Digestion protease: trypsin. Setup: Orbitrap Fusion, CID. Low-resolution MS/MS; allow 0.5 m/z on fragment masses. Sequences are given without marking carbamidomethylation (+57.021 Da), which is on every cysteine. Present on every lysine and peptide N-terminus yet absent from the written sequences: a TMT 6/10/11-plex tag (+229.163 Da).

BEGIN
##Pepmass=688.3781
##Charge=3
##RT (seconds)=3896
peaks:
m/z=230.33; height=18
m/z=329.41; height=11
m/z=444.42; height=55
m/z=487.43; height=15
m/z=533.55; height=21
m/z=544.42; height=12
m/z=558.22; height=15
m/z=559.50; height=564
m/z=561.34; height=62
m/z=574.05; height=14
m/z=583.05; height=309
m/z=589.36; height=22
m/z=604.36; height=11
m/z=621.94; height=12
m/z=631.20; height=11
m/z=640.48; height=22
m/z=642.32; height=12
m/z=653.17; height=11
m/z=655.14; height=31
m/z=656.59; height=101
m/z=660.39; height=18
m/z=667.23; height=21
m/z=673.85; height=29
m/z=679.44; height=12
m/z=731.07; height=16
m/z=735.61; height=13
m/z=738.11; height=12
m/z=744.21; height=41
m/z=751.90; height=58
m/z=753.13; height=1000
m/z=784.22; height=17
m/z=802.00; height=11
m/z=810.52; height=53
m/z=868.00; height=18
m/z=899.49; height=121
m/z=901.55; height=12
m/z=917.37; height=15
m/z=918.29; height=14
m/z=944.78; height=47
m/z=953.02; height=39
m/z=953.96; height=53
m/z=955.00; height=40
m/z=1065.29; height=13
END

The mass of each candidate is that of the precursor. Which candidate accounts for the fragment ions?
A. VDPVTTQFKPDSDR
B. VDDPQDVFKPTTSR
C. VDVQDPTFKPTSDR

The peptide is VDDPQDVFKPTTSR (B). Matched b and y ions stand at 8 for A, 18 for B and 5 for C.

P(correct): 0.99
Annotated peaks: y5 at 561.34; y7^2+ at 533.55; y8^2+ at 583.05; y9^2+ at 640.48; y11^2+ at 753.13; y12^2+ at 810.52; b2 at 444.42; b3 at 559.50; b4 at 656.59; b6 at 899.49; b9^2+ at 751.90